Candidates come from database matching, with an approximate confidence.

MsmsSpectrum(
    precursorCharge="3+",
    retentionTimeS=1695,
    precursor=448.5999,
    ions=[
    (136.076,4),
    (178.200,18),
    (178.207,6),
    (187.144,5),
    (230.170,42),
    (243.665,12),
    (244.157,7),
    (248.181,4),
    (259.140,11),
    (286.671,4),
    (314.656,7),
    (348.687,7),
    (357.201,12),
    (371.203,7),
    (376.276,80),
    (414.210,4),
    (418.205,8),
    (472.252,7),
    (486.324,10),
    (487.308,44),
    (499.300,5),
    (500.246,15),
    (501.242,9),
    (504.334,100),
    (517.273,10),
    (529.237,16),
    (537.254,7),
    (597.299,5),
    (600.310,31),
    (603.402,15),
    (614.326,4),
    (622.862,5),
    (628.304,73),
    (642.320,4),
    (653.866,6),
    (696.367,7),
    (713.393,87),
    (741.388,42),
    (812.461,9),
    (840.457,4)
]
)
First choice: VDREQLVQK[TMT6plex] (confidence 99%)
Modified residues: a TMT 6/10/11-plex tag on K9; Molecular formula: C55[13C]4H103N16[15N]O18; Precursor mass error: +0.5 ppm; Bonds covered: 7 of 8; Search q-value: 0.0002; Source protein: 14-3-3 protein gamma (Ywhag, P61982); Taxon: Mus musculus; Order not shown by the fragments: D2-R3
Identified fragments: {"y2": 504.334, "a6": 713.393, "y1": 376.276, "b5": 628.304, "y2-17": 487.308, "tag ion": 230.170, "b6": 741.388, "a5": 600.310, "DREQ internal": 529.237, "b4": 500.246, "y3": 603.402, "y2-18": 486.324, "a7": 812.461, "a4": 472.252, "y2-17(2+)": 244.157, "b3": 371.203, "b5(2+)": 314.656, "y8(2+)": 622.862, "b7": 840.457, "REQ internal": 414.210}

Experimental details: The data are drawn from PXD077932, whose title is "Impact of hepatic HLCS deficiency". Origin (species): Mus musculus. The sample: run type: fraction series; material: liver; genotype: Hlcs floxed; time: 24 h fasted; tmt mix: eGFP-injected control and iCre-injected Hlcs liver knockout; fraction: 11. Proteolysis was carried out with trypsin. Acquired on Orbitrap Fusion Lumos with HCD.